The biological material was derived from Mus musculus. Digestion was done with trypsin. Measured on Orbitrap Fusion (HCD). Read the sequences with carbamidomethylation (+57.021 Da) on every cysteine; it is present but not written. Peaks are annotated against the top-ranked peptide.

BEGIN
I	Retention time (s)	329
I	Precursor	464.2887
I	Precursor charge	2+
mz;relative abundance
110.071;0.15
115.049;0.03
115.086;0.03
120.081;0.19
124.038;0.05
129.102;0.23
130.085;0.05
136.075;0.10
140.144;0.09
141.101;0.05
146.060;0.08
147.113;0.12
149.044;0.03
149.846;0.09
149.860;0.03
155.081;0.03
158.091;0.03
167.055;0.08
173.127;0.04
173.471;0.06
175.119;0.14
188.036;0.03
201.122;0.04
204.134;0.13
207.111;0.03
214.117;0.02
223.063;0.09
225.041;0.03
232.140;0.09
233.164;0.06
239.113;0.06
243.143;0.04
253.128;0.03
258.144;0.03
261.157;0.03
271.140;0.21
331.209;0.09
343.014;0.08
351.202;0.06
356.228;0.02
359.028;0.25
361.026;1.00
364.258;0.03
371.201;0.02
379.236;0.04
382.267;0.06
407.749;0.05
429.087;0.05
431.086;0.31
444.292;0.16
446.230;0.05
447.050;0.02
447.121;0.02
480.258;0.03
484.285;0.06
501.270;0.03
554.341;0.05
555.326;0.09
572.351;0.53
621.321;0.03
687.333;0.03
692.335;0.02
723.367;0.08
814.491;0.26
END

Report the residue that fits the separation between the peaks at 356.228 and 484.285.
The spacing of 128.057 matches glutamine (Q), whose residue mass is 128.059.

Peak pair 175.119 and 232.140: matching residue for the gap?
The match is glycine (G): gap 57.021, residue mass 57.021.

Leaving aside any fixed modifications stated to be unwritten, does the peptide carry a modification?
Yes, this peptide has a diglycine remnant of ubiquitin on K2.

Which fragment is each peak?
175.119 y1 +R; 232.140 y2 +G; 331.209 y3 +V; 444.292 y4 +I; 572.351 y5 +Q; 814.491 y6 +K(gg); 407.749 y6²⁺; 356.228 b2 +IK(gg); 484.285 b3 +Q; 158.091 y1-NH3; 555.326 y5-NH3

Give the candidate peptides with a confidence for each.
IK(gg)QIVGR (very high, 99%)

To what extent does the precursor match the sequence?
Error -3.6 ppm vs. calculated m/z 464.2904.